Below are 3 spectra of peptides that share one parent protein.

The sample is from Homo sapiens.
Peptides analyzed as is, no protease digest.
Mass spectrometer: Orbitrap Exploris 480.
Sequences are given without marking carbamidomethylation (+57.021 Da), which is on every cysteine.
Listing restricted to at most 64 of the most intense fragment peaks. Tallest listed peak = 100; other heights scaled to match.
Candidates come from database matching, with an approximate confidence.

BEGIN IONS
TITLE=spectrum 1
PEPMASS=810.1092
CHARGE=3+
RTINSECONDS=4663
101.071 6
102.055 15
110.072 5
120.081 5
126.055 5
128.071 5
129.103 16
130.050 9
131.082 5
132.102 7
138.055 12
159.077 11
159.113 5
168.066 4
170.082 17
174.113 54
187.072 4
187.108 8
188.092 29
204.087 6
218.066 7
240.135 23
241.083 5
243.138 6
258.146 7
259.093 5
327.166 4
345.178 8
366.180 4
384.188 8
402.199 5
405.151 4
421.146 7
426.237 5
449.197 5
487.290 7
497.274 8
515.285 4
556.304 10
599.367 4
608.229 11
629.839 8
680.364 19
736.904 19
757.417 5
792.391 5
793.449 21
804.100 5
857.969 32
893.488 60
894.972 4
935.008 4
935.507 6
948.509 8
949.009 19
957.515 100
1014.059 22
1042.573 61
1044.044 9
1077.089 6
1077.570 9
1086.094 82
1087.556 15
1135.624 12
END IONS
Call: ASVSGIQAELLTFPNSSPGLRRQ [secure]
Assigned peaks:
556.30  y10(2+)
629.84  y11(2+) +F
680.36  y12(2+) +T
736.90  y13(2+) +L
793.45  y14(2+) +L
857.97  y15(2+) +E
893.49  y16(2+) +A
957.52  y17(2+) +Q
1014.06  y18(2+) +I
1042.57  y19(2+) +G
1086.09  y20(2+) +S
1135.62  y21(2+) +V
757.42  y21(3+)
159.08  b2 +AS
258.15  b3 +V
345.18  b4 +S
402.20  b5 +G
515.29  b6 +I
130.05  y1-17
948.51  y17-18(2+)
949.01  y17-17(2+)
1077.09  y20-18(2+)
1077.57  y20-17(2+)
240.14  b3-18
327.17  b4-18
384.19  b5-18
497.27  b6-18
131.08  a2
487.29  a6
804.10  parent-18(3+)
159.11  internal SV-28
187.11  internal SV
101.07  Imm-Q
102.06  Imm-E
120.08  Imm-F

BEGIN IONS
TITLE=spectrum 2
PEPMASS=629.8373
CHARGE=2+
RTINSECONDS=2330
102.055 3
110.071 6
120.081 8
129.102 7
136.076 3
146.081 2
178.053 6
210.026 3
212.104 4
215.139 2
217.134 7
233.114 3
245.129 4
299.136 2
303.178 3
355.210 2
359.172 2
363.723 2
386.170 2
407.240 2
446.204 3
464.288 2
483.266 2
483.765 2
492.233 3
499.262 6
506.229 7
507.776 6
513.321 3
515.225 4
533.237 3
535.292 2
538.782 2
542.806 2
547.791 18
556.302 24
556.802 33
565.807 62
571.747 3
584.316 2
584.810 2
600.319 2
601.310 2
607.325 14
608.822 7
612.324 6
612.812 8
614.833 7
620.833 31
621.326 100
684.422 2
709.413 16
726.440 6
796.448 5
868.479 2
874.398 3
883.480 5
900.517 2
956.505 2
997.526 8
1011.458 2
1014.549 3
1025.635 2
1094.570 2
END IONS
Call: FPNSSPGLRRQ [secure]
Assigned peaks:
303.18  y2 +RQ
726.44  y6
363.72  y6(2+)
407.24  y7(2+) +S
1014.55  y9 +NS
507.78  y9(2+)
556.30  y10(2+) +P
245.13  b2 +FP
359.17  b3 +N
446.20  b4 +S
533.24  b5 +S
956.51  b9
556.80  b10(2+) +R
709.41  y6-17
355.21  y6-17(2+)
796.45  y7-17
883.48  y8-17
997.53  y9-17
499.26  y9-17(2+)
515.23  b5-18
217.13  a2
620.83  parent-18(2+)
621.33  parent-17(2+)
212.10  internal PN
299.14  internal PNS
386.17  internal PNSS
120.08  Imm-F

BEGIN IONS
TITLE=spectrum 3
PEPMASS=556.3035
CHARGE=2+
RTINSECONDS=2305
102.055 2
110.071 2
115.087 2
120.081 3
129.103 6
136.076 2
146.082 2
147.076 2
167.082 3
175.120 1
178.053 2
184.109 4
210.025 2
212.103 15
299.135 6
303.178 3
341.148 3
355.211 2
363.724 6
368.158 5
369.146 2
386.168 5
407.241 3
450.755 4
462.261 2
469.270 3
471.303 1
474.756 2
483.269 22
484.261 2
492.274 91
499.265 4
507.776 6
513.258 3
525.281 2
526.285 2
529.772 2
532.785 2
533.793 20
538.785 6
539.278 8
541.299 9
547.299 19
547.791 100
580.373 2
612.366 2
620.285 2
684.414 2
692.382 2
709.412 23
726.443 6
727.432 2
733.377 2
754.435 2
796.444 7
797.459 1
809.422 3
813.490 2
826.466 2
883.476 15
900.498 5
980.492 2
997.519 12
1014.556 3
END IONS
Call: PNSSPGLRRQ [secure]
Assigned peaks:
147.08  y1 +Q
303.18  y2 +R
726.44  y6
363.72  y6(2+)
407.24  y7(2+) +S
900.50  y8 +S
450.76  y8(2+)
1014.56  y9 +N
507.78  y9(2+)
212.10  b2 +PN
299.14  b3 +S
386.17  b4 +S
809.42  b8
483.27  b9(2+) +R
709.41  y6-17
355.21  y6-17(2+)
796.44  y7-17
883.48  y8-17
997.52  y9-17
499.27  y9-17(2+)
368.16  b4-18
474.76  b9-17(2+)
184.11  a2
547.30  parent-18(2+)
547.79  parent-17(2+)
580.37  internal PGLRR

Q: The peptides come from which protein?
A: Cadherin-1 (CDH1, P12830).

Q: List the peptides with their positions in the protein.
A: ASVSGIQAELLTFPNSSPGLRRQ (130-152), FPNSSPGLRRQ (142-152), PNSSPGLRRQ (143-152).

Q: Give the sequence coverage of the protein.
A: Coverage = 23/882 residues = 3%.